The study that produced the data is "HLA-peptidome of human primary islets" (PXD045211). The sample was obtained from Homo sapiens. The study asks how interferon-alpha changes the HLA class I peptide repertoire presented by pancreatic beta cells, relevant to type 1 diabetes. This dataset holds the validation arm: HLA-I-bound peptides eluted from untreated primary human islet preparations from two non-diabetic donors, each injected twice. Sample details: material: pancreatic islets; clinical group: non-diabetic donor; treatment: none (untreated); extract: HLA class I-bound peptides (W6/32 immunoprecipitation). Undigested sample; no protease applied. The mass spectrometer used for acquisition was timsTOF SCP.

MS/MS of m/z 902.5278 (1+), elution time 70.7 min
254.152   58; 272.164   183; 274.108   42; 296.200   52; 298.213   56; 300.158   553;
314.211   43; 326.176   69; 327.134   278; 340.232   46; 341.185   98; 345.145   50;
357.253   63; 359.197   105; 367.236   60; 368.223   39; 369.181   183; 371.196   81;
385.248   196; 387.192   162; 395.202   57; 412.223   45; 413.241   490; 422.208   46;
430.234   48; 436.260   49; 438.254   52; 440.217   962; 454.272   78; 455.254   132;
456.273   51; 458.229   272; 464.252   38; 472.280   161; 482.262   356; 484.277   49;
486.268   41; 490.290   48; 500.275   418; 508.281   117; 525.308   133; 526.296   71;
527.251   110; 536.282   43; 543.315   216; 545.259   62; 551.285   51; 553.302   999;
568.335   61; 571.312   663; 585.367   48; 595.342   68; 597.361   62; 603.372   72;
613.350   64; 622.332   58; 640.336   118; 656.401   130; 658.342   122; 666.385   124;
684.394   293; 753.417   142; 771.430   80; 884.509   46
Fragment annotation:
y5	490.290
y6	603.372
b3	300.158
b4	413.241
b5	500.275
b6	571.312
b7	684.394
b8	771.430
y3-H2O	314.211
y4-H2O	385.248
y5-H2O	472.280
y6-H2O	585.367
b5-H2O	482.262
b6-H2O	553.302
b7-H2O	666.385
b8-H2O	753.417
a3	272.164
a6	543.315
a7	656.401
precursor-H2O	884.509
int ALL	298.213
int SALS	359.197
Top candidate: DALLSALSI
Assignment confidence: confident
Intensity explained: 56%
Species: Homo sapiens
Residues whose order the peaks leave open: D1-L3